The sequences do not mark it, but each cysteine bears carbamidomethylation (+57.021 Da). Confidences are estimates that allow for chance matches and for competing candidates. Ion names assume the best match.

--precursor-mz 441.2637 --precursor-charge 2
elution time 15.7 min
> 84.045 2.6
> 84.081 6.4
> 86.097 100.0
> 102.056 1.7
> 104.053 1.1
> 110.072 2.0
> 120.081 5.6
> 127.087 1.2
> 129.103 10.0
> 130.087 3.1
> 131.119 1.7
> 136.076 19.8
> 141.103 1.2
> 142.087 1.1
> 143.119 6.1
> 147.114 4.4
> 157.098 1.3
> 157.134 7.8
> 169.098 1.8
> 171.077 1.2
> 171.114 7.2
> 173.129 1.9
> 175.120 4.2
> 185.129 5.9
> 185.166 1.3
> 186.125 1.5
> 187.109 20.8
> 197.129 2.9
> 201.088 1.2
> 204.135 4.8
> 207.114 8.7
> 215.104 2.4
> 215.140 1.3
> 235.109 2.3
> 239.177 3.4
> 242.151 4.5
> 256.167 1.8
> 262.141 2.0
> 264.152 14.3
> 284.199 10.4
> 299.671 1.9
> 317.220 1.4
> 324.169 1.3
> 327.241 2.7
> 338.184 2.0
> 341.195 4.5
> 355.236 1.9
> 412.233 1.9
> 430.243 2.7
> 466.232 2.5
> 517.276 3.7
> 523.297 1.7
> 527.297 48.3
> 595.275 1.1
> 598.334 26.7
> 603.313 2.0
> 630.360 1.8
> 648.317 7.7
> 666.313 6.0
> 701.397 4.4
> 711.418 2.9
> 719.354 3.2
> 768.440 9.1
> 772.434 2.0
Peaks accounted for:
187.109  y2
430.243  y4
527.297  y5
264.152  y5^2+
598.334  y6
299.671  y6^2+
711.418  y7
768.440  y8
171.114  b2
284.199  b3
355.236  b4
169.098  y2-18
412.233  y4-18
207.114  y4-17^2+
143.119  a2
327.241  a4
157.134  IA-28 internal
185.129  IA internal
242.151  GIA internal
341.195  PSR internal
86.097  immonium L/I
Proposed peptide: LGIAPSRPA (confident, 99%)
PTMs: none
Molecular formula: C39H68N12O11
Precursor error: -0.2 ppm
Share of listed intensity explained: 68%
Precursor neutral mass: 880.513 Da
Residues whose order the peaks leave open: S6-R7, P8-A9

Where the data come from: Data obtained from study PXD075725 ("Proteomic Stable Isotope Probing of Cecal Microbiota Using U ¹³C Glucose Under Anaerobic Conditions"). Sample conditions: organism: mouse cecal microbiota; treatment: 100% U-13C glucose labelling; medium: deoxygenated M9 medium with 0.3 g/L sodium thioglycolate; setting: anaerobic incubation. Digestion enzyme: trypsin. Instrument and fragmentation method: Orbitrap Fusion Lumos, HCD.